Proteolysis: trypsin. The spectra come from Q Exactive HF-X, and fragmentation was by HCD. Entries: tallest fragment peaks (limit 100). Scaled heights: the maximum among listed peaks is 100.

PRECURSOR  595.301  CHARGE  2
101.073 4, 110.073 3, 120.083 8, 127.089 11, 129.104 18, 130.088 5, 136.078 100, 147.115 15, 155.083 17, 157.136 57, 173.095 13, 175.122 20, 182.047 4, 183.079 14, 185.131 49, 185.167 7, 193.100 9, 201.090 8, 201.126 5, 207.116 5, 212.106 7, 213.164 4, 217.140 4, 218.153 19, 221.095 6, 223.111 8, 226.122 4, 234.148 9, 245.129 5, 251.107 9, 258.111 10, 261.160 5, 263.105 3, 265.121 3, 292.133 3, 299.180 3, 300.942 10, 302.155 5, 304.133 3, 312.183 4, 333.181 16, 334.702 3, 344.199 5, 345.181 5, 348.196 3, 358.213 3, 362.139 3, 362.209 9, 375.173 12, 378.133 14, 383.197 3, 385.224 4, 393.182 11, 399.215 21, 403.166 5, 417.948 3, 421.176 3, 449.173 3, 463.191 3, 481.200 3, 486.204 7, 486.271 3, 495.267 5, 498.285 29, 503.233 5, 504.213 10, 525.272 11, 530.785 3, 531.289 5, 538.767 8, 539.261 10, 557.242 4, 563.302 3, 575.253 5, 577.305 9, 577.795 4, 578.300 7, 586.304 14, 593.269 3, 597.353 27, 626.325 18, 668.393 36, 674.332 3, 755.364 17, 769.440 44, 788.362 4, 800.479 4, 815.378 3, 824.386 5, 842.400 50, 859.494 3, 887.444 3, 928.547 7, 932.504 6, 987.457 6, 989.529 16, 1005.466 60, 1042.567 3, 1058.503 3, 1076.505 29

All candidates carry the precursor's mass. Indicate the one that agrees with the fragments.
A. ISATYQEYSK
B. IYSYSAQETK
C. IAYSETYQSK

C
A count of matched b and y ions gives 4 for A, 2 for B and 12 for C.

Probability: 99%
Fragment annotation: 147.115 is y(1) | 234.148 is y(2) | 362.209 is y(3) | 525.272 is y(4) | 626.325 is y(5) | 755.364 is y(6) | 842.400 is y(7) | 1005.466 is y(8) | 503.233 is y(8)^2+ | 1076.505 is y(9) | 185.131 is b(2) | 348.196 is b(3) | 129.104 is y(1)-H2O | 130.088 is y(1)-NH3 | 344.199 is y(3)-H2O | 345.181 is y(3)-NH3 | 824.386 is y(7)-H2O | 987.457 is y(8)-H2O | 1058.503 is y(9)-H2O | 157.136 is a(2) | 223.111 is int YS-CO | 251.107 is int YS | 265.121 is int TY | 292.133 is int YQ | 375.173 is int TYQ-H2O | 393.182 is int TYQ | 481.200 is int YSET | 101.073 is imm Q | 136.078 is imm Y
Probable co-eluting peptide: EAGYTAVVSHR (2+, m/z 595.31): 175.122 is y(1) | 201.090 is b(2) | 258.111 is b(3) | 312.183 is y(2) | 399.215 is y(3) | 421.176 is b(4) | 498.285 is y(4) | 593.269 is b(6) | 597.353 is y(5) | 668.393 is y(6) | 769.440 is y(7) | 932.504 is y(8) | 989.529 is y(9)